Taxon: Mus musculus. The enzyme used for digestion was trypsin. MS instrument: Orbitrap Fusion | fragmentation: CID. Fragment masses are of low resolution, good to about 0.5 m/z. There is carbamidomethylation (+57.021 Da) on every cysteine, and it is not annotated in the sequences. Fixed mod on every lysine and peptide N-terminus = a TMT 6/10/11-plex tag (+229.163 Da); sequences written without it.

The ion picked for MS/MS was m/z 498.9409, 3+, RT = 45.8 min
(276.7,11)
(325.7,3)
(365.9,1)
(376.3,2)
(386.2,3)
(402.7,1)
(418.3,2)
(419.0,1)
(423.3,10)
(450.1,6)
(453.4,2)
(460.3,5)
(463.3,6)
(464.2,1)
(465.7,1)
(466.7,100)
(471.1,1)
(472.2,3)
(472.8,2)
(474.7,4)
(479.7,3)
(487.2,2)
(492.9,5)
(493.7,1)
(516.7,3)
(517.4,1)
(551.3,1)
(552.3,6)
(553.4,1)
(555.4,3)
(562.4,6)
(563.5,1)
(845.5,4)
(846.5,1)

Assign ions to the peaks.
463.3 (y2 +SK); 562.4 (y3 +V); 845.5 (y6 +PGE); 423.3 (y6 2+); 555.4 (y8 2+ +PS(ph)); 386.2 (b1 +R); 516.7 (b7 2+); 552.3 (b3-H3PO4); 276.7 (b3-H3PO4 2+); 418.3 (b6-H3PO4 2+); 466.7 (parent-H3PO4 3+); 464.2 (y2 13C); 553.4 (b3-H3PO4 13C); 563.5 (y3 13C); 846.5 (y6 13C)

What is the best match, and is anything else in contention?
#1 RPS(ph)PGEVSK, firm

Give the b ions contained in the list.
b1 and b7.

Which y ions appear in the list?
y2, y3, y6 and y8.

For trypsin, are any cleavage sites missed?
No site was missed.

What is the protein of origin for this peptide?
Neurabin-1 (Ppp1r9a, H3BJD6), residues 839 to 847.